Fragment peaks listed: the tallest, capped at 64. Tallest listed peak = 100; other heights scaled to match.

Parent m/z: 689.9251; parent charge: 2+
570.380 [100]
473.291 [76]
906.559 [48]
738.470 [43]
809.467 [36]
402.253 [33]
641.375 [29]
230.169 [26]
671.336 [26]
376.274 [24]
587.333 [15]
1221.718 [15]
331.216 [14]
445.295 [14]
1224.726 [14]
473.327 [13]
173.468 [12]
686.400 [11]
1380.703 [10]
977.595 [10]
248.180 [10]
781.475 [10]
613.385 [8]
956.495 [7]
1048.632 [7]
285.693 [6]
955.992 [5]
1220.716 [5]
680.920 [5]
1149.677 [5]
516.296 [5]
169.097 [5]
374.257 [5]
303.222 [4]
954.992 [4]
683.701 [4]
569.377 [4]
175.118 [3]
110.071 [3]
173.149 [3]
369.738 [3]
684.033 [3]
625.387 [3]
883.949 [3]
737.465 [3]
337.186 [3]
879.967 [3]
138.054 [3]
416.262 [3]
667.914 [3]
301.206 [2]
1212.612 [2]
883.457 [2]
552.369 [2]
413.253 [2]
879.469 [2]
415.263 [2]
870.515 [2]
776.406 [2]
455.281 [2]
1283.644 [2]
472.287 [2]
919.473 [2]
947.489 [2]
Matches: {"(+229.16)-TAAPAPAPPK(+229.16)": "confident, 99%"}
PTMs: a TMT 6/10/11-plex tag on the N-terminus and a TMT 6/10/11-plex tag on K10
Elemental formula: C58[13C]8H109N13[15N]2O16
Calculated mass: 1377.8386 Da
Bonds covered: 7 of 9
Protein's organism: Chaetomium thermophilum
Identified fragments:
570.380 [100] y3+
473.291 [76] b3+
906.559 [48] y7+
738.470 [43] y5+
809.467 [36] b7+
402.253 [33] b2+
641.375 [29] b5+
230.169 [26] tag ion
671.336 [26] ?
376.274 [24] y1+
587.333 [15] ?
1221.718 [15] ?
331.216 [14] b1+
445.295 [14] a3+
1224.726 [14] ?
473.327 [13] y2+
173.468 [12] ?
686.400 [11] ?
1380.703 [10] ?
977.595 [10] y8+
248.180 [10] ?
781.475 [10] a7+
613.385 [8] a5+
956.495 [7] ?
1048.632 [7] y9+
285.693 [6] ?
955.992 [5] ?
1220.716 [5] ?
680.920 [5] precursor-H2O++
1149.677 [5] ?
516.296 [5] ?
169.097 [5] internal AP
374.257 [5] a2+
303.222 [4] a1+
954.992 [4] ?
683.701 [4] ?
569.377 [4] ?
175.118 [3] ?
110.071 [3] ?
173.149 [3] ?
369.738 [3] y5++
684.033 [3] ?
625.387 [3] ?
883.949 [3] ?
737.465 [3] ?
337.186 [3] internal APAP
879.967 [3] ?
138.054 [3] ?
416.262 [3] ?
667.914 [3] ?
301.206 [2] ?
1212.612 [2] ?
883.457 [2] ?
552.369 [2] y3-H2O+
413.253 [2] ?
879.469 [2] ?
415.263 [2] ?
870.515 [2] ?
776.406 [2] ?
455.281 [2] b3-H2O+
1283.644 [2] ?
472.287 [2] ?
919.473 [2] ?
947.489 [2] ?

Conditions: Sample origin: Thermochaetoides thermophila. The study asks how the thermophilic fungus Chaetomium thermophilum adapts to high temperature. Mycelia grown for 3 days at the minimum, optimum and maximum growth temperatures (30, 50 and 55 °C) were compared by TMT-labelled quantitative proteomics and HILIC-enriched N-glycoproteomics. Experimental condition: strain: CGMCC 3.17990; material: mycelium; medium: CCM medium; time: 3 days growth; temperature: 30, 50 and 55 °C mixed in one TMT set; fraction: 12. Protease for the digest: trypsin. These are HCD spectra acquired on Q Exactive Plus.